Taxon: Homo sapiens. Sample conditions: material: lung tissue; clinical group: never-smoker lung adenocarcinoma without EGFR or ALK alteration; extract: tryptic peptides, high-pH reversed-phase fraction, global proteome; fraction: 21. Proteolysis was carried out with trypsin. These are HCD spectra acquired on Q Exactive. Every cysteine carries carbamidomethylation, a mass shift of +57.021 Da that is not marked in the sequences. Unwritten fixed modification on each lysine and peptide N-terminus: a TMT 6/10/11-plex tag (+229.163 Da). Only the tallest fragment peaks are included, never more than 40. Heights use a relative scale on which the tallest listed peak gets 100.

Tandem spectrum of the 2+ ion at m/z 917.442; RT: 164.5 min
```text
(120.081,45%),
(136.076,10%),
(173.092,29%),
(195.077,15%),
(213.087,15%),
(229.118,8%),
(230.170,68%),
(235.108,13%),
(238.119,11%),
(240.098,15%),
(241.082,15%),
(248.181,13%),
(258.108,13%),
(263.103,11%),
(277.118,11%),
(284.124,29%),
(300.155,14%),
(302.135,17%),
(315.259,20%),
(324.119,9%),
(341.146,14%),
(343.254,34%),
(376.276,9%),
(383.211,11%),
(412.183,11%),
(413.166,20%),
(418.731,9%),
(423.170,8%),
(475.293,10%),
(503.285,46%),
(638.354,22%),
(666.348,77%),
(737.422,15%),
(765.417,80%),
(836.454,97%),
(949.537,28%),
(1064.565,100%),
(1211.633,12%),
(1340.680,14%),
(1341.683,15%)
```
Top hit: LCYVALDFEQEM[Oxidation]A (0.90)
Mods: oxidation on M12
Monoisotopic mass: 1832.8528 Da
Bonds covered: 9 of 12
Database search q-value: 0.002
Peptide ends: one end was not made by the enzyme
Peak labels: 343.254 b1; 503.285 b2; 666.348 b3; 765.417 b4; 836.454 b5; 949.537 b6; 1064.565 b7; 1211.633 b8; 1340.680 b9; 173.092 y2-CH4SO; 302.135 y3-CH4SO; 315.259 a1; 475.293 a2; 638.354 a3; 737.422 a4; 229.118 internal-LD; 235.108 internal-DF-CO; 240.098 internal-EQ-H2O; 258.108 internal-EQ; 263.103 internal-DF; 277.118 internal-FE; 300.155 internal-ALD; 423.170 internal-CYV; 120.081 F immonium; 136.076 Y immonium; 230.170 whole tag; 1341.683 b9 isotope